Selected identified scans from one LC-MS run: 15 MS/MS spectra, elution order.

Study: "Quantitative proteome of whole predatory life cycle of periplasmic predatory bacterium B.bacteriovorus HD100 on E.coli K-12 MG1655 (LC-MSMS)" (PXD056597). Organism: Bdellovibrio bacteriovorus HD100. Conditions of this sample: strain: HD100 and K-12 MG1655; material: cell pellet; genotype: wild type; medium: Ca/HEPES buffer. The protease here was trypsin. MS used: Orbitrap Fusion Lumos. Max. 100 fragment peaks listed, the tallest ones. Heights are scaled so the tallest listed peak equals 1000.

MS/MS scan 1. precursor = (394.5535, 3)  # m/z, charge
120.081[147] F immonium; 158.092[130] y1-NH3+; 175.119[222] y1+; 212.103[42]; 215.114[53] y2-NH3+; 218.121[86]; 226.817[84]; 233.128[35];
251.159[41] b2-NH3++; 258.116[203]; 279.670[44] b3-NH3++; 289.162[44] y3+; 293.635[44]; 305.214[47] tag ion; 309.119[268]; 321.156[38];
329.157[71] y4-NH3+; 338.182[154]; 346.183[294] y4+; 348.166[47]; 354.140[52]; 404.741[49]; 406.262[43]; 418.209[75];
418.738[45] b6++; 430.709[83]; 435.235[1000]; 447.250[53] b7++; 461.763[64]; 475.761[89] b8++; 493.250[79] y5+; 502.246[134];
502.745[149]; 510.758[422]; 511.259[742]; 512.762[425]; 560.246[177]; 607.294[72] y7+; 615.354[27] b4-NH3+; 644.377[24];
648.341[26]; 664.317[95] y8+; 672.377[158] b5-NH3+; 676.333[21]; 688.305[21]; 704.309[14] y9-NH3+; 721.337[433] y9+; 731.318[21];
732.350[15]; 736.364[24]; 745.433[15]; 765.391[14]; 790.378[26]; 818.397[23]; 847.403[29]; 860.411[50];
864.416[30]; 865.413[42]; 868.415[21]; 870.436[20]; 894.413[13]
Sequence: [+304.2071]-RGGGGFGGGR
Estimated confidence: 99%
Calculated mass: 1180.6386 Da
Intensity explained: 31%
Cleavages seen: 8 of 9
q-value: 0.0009

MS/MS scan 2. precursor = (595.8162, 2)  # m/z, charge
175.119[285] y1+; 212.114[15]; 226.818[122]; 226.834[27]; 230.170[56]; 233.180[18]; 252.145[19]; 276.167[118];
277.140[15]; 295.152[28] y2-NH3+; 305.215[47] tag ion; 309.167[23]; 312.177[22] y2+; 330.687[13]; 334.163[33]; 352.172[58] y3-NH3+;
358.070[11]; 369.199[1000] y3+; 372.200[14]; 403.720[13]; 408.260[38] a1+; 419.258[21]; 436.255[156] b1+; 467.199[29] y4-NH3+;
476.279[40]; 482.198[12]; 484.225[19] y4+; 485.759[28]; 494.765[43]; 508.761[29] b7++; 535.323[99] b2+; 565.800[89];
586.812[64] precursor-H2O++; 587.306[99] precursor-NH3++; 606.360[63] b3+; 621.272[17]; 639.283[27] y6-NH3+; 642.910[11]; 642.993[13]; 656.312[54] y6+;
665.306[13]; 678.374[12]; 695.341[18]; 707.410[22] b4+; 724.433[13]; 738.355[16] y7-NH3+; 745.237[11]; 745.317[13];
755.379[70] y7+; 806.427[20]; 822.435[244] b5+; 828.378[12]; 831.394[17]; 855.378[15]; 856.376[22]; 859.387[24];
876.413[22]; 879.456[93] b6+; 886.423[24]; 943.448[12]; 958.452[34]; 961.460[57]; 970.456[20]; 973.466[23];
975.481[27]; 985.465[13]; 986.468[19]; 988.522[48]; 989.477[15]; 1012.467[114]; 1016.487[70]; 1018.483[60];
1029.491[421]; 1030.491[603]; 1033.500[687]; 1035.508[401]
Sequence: [+304.2071]-MVATDGHR
Estimated confidence: 99%
Calculated mass: 1189.6198 Da
Intensity explained: 41%
Cleavages seen: 7 of 7
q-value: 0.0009

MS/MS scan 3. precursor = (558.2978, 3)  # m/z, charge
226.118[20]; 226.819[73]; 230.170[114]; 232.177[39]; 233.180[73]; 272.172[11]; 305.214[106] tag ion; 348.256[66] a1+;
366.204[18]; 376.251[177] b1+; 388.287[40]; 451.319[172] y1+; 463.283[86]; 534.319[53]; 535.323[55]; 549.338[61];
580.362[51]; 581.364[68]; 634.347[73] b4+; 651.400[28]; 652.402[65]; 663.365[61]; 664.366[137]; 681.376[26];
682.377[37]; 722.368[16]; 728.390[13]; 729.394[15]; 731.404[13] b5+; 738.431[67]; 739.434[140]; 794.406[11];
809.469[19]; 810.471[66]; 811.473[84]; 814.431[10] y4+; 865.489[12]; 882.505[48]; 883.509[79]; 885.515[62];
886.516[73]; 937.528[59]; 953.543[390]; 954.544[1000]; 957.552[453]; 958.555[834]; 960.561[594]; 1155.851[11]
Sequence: [+304.2071]-AGSNPQESM[+15.9949]K[+304.2071]
Estimated confidence: 90%
Calculated mass: 1671.8747 Da
Intensity explained: 11%
Cleavages seen: 5 of 9
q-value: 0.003

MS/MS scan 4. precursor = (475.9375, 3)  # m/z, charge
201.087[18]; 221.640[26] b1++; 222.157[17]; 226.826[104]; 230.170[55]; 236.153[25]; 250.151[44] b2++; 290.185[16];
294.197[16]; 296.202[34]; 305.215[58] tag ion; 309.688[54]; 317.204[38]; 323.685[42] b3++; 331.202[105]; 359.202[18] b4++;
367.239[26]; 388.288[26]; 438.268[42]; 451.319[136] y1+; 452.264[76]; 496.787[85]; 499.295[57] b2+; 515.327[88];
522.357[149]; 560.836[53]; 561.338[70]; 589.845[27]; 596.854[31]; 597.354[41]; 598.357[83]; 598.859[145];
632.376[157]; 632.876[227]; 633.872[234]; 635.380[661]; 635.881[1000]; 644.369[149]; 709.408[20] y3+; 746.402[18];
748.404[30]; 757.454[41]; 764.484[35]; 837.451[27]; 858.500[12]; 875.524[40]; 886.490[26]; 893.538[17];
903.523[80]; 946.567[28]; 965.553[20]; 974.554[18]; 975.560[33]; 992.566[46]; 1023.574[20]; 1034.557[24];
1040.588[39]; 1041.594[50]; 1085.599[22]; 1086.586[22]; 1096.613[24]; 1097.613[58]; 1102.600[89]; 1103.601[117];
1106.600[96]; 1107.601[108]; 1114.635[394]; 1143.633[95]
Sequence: [+304.2071]-HGFAEEK[+304.2071]
Estimated confidence: 85%
Calculated mass: 1424.7909 Da
Intensity explained: 7%
Cleavages seen: 5 of 6
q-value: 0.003

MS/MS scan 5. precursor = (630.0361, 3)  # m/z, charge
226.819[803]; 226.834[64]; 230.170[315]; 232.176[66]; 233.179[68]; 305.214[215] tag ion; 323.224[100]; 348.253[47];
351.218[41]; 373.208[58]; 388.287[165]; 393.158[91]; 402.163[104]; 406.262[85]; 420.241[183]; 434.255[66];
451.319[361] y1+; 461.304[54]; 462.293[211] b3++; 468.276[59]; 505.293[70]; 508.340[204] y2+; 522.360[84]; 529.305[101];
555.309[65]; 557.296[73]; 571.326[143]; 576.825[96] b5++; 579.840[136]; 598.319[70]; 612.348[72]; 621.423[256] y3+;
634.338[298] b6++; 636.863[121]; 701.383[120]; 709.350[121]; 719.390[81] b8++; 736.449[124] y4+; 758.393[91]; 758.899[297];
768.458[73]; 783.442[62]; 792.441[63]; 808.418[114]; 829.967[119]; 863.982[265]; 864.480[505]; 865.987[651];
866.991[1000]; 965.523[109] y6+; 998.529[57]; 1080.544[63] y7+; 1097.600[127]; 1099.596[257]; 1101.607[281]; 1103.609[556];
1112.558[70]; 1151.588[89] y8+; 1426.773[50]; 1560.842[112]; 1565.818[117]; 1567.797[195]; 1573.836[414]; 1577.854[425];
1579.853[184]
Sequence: [+304.2071]-K[+304.2071]ADNDDLGK[+304.2071]
Estimated confidence: 99%
Calculated mass: 1887.0883 Da
Intensity explained: 18%
Cleavages seen: 7 of 8
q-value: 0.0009

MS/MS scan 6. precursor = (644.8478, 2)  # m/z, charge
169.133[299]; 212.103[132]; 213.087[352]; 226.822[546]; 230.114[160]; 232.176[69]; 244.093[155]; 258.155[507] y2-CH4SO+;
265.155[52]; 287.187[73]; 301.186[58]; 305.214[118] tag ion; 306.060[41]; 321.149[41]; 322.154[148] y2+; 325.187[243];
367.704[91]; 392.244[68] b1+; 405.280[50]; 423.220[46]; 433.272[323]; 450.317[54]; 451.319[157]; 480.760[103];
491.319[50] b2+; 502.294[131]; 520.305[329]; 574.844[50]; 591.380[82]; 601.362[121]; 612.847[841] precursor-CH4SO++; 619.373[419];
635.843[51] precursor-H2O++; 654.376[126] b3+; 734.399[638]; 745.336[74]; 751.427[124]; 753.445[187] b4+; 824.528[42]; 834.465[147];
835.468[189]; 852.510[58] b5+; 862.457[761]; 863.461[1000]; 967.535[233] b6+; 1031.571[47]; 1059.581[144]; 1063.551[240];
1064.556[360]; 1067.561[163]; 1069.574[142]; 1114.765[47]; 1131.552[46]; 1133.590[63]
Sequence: [+304.2071]-SVYVVDM[+15.9949]R
Estimated confidence: 90%
Calculated mass: 1287.6818 Da
Intensity explained: 22%
Cleavages seen: 6 of 7
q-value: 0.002

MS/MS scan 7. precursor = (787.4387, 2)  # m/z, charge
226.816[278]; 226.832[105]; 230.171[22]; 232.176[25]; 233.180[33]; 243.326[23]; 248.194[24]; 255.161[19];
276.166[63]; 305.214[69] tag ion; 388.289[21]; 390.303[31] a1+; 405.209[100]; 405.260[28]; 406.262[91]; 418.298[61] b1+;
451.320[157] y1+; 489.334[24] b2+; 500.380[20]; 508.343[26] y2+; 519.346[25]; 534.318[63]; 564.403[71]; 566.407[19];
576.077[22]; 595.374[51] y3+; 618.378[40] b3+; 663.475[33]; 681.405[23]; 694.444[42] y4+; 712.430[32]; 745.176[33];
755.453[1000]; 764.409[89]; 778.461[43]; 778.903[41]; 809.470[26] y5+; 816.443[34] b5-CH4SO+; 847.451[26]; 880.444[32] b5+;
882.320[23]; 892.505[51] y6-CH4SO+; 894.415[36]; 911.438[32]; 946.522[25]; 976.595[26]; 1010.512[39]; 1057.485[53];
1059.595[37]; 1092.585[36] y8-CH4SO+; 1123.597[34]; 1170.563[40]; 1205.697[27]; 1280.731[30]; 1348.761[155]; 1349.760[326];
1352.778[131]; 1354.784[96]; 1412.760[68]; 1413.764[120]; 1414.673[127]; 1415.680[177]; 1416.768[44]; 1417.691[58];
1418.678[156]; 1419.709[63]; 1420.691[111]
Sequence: [+304.2071]-LAEM[+15.9949]DVSGK[+304.2071]
Estimated confidence: 90%
Calculated mass: 1572.8678 Da
Intensity explained: 13%
Cleavages seen: 8 of 8
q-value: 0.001
Likely co-fragmented peptide: [+304.2071]-TQTEM[+15.9949]VLK[+304.2071], charge 2, m/z 787.46; its peaks: 534.318 = b2+ | 564.403 = y2+ | 663.475 = y3+ | 764.409 = b4+ | 1010.512 = b6+ | 1123.597 = b7+

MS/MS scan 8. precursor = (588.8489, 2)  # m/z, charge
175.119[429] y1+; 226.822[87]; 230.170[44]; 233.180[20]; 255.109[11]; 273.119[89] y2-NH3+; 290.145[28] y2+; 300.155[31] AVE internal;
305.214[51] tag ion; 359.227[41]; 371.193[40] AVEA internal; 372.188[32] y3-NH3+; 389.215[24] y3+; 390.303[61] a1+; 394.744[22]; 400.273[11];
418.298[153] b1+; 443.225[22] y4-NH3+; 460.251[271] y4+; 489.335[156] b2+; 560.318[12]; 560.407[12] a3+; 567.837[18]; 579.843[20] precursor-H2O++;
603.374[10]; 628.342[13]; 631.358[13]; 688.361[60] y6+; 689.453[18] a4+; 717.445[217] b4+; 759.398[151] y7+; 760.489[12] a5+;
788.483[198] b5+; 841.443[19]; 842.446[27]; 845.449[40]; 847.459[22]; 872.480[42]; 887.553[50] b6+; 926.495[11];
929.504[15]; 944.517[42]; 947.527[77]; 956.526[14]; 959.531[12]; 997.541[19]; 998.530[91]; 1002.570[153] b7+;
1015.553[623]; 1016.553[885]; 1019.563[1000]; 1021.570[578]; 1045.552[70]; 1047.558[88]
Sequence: [+304.2071]-LAVEAVDR
Estimated confidence: 99%
Calculated mass: 1175.6835 Da
Intensity explained: 36%
Cleavages seen: 6 of 7
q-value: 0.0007

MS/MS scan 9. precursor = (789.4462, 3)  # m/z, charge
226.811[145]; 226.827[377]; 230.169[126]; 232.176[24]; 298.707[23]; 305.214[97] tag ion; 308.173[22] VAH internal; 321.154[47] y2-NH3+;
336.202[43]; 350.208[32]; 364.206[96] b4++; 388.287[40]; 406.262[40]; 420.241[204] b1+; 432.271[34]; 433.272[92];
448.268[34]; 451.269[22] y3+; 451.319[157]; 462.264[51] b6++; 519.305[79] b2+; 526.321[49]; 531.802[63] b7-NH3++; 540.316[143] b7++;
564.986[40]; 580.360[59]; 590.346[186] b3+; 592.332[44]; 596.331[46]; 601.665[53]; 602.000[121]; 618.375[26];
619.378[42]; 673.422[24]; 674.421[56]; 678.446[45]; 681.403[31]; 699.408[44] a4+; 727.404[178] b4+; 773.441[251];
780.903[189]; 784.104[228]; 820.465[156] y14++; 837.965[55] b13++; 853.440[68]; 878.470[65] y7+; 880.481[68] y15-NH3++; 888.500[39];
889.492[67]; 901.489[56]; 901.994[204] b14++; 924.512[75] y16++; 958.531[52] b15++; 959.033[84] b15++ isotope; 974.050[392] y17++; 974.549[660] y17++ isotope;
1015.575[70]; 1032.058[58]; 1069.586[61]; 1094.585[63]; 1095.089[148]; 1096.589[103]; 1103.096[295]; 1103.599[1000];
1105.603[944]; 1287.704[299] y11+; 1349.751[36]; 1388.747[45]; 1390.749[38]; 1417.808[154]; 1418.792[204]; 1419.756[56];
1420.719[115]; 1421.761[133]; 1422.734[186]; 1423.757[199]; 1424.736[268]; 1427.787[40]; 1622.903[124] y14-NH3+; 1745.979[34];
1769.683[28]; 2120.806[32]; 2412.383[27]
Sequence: [+304.2071]-DVAHPVRPAIQEGQILYR
Estimated confidence: 99%
Calculated mass: 2365.3191 Da
Intensity explained: 33%
Cleavages seen: 10 of 17
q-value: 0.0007

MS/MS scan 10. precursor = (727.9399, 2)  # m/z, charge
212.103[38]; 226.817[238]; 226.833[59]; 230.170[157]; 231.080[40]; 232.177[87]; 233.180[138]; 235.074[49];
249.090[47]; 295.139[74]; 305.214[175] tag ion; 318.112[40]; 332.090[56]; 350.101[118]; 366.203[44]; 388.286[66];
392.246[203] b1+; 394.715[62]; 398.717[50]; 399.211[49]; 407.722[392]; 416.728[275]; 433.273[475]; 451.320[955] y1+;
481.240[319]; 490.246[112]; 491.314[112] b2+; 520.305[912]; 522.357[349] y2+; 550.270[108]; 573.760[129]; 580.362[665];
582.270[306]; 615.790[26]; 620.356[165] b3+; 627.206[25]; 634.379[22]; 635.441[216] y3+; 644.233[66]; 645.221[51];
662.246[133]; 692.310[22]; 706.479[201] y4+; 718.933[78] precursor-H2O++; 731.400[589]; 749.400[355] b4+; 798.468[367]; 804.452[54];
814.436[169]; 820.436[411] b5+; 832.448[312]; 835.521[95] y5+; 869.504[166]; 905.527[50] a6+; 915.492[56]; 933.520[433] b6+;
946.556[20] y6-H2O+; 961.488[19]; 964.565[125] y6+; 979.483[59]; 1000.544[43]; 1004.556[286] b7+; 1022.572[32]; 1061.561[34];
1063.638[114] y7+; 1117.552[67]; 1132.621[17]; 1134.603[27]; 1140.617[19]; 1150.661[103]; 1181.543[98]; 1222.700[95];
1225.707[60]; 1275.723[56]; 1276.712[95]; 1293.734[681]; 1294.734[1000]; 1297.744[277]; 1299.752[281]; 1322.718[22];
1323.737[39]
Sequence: [+304.2071]-SVEEALAK[+304.2071]
Estimated confidence: 99%
Calculated mass: 1453.8637 Da
Intensity explained: 30%
Cleavages seen: 7 of 7
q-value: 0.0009
Likely co-fragmented peptide: [+304.2071]-QSPNTM[+15.9949]SDMAAFEK[+304.2071], charge 3, m/z 727.70; its peaks: 520.305 = b2+ | 580.362 = y2+ | 731.400 = b4+ | 798.468 = y4+ | 832.448 = b5+ | 869.504 = y5+ | 979.483 = b6+ | 1000.544 = y6+ | 1181.543 = b8+

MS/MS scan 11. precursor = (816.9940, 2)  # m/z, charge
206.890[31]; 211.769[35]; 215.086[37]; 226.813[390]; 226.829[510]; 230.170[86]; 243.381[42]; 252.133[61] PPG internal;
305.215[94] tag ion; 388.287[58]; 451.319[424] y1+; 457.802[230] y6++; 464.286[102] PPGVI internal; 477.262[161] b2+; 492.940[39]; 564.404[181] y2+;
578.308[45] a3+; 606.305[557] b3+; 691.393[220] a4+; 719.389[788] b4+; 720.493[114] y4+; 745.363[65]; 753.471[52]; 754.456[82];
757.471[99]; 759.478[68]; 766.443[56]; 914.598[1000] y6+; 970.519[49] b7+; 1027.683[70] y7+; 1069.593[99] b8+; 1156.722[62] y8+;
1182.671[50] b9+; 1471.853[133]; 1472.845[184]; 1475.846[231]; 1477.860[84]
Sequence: [+304.2071]-GDELPPGVIK[+304.2071]
Estimated confidence: 99%
Calculated mass: 1631.9744 Da
Intensity explained: 65%
Cleavages seen: 7 of 9
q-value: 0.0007

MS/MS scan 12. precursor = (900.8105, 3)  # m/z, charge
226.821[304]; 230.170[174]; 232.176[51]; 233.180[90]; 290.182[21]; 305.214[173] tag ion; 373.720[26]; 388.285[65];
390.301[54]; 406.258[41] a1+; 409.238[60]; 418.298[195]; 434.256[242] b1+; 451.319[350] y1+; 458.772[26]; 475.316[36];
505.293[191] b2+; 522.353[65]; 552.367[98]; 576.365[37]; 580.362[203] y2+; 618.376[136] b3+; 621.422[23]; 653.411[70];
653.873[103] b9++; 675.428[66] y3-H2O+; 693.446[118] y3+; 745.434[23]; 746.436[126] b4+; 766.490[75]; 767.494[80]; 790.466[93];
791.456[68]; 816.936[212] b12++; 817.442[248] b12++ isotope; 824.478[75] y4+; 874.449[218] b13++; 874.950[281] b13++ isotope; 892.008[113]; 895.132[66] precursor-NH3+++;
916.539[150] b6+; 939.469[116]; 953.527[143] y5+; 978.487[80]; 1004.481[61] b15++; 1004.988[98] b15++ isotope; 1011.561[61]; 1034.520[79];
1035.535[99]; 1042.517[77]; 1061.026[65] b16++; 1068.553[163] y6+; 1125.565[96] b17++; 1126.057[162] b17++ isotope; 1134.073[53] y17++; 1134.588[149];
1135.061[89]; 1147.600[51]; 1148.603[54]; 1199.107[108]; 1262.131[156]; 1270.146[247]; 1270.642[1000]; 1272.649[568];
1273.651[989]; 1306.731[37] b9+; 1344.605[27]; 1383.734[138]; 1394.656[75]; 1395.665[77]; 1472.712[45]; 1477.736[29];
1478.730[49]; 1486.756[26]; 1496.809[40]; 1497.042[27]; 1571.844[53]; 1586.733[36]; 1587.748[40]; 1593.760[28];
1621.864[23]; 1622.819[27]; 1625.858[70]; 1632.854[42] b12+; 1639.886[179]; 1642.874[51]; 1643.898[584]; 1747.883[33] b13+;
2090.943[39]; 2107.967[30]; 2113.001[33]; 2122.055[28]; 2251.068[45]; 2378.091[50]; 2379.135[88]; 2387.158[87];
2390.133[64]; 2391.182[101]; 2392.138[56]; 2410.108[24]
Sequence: [+304.2071]-EALQAVYARPNDDEMIEK[+304.2071]
Estimated confidence: 99%
Calculated mass: 2699.4086 Da
Intensity explained: 33%
Cleavages seen: 12 of 17
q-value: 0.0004

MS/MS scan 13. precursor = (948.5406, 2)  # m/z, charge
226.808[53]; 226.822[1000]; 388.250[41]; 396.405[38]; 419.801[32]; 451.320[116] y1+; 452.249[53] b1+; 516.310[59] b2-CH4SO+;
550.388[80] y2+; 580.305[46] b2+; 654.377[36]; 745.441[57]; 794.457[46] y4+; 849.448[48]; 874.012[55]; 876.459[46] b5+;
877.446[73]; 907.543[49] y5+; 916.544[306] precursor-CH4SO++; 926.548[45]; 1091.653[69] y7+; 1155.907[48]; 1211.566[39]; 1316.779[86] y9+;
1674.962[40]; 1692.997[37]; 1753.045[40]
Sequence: [+304.2071]-M[+15.9949]QPQAIIDEVK[+304.2071]
Estimated confidence: 99%
Calculated mass: 1895.0683 Da
Intensity explained: 36%
Cleavages seen: 8 of 10
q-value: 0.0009

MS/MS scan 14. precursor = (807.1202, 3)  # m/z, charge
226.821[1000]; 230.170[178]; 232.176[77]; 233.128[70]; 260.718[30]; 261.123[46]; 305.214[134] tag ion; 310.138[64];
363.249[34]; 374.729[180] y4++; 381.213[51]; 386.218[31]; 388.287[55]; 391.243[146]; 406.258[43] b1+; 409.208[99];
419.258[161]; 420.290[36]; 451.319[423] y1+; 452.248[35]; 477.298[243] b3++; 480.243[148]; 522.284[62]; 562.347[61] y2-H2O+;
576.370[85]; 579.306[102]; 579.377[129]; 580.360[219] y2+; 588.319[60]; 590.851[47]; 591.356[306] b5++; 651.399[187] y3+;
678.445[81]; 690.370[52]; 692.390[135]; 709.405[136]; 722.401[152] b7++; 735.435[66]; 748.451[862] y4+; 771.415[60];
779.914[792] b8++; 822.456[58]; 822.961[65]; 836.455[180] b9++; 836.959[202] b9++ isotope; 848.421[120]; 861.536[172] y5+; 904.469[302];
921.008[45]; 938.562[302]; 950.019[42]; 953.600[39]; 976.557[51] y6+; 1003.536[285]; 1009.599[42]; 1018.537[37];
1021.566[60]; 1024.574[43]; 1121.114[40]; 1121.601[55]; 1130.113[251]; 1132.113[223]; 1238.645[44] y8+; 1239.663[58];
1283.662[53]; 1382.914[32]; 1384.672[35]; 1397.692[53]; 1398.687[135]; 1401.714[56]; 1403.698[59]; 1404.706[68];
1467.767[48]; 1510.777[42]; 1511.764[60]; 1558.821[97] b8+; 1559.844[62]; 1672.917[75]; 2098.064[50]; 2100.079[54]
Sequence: [+304.2071]-TK[+304.2071]DLDFDDLPAEK[+304.2071]
Estimated confidence: 99%
Calculated mass: 2418.3464 Da
Intensity explained: 41%
Cleavages seen: 9 of 12
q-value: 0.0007
Likely co-fragmented peptide: [+304.2071]-NPSSVDVPPDVAPYVQK[+304.2071], charge 3, m/z 807.45; its peaks: 579.377 = y2+ | 678.445 = y3+ | 690.370 = b4+ | 904.469 = b6+ | 938.562 = y5+ | 1003.536 = b7+ | 1009.599 = y6+

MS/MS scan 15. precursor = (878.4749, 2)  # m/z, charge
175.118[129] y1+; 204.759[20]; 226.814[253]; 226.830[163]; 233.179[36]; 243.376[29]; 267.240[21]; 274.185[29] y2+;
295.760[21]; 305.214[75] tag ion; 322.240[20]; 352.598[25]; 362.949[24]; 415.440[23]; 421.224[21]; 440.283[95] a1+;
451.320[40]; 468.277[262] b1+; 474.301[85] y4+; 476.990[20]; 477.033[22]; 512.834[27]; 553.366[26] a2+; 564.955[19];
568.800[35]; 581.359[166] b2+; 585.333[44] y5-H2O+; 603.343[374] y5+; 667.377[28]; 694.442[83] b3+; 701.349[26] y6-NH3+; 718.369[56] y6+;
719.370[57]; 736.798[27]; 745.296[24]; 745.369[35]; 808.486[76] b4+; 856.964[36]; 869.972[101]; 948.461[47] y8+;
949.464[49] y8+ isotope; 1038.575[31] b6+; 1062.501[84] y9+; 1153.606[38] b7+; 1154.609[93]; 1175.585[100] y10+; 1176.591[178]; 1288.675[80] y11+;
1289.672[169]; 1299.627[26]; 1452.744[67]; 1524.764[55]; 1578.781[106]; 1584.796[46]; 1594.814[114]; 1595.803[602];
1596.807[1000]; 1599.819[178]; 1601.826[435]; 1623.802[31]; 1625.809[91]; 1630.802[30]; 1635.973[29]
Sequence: [+304.2071]-YILNTEDESLVR
Estimated confidence: 99%
Calculated mass: 1754.9375 Da
Intensity explained: 31%
Cleavages seen: 9 of 11
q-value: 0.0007